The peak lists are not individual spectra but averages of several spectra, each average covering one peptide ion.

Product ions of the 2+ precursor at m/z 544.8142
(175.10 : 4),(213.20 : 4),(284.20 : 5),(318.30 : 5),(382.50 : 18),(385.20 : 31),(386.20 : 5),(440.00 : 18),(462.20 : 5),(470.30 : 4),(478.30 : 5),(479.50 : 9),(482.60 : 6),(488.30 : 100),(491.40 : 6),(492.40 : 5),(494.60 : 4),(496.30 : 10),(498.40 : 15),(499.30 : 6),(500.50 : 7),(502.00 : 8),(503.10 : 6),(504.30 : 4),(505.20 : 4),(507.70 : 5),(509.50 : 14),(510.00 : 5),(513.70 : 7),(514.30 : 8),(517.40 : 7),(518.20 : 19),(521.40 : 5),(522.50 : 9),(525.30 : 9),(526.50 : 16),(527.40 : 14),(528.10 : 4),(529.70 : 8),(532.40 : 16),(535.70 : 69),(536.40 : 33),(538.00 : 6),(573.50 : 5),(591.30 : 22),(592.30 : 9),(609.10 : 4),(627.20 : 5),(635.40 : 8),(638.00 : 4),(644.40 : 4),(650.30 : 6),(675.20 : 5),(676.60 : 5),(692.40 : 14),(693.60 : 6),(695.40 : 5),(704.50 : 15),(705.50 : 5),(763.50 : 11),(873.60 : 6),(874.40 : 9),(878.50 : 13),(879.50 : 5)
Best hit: IPDAGHIPLR
ID confidence: 0.99
Alternative assignments: -
Modified residues: none; Calculated mass: 1087.6138 Da; Explained intensity: 53%; Bond coverage: 8 of 9; Taxon: Schizosaccharomyces pombe
Fragment matches:
ion	m/z
y1	175.10
y5++	318.30
y7++	382.50
y3	385.20
y3 isotope	386.20
y8++	440.00
y9++	488.30
y4	498.40
y4 isotope	499.30
p-H2O++	535.70
b6	591.30
b6 isotope	592.30
y5	635.40
y6	692.40
y6 isotope	693.60
b7	704.50
b7 isotope	705.50
y7	763.50
y8	878.50
y8 isotope	879.50

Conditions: Species of origin: Schizosaccharomyces pombe. Dissociation method: CID. Expect fragment mass errors of up to 0.5 m/z.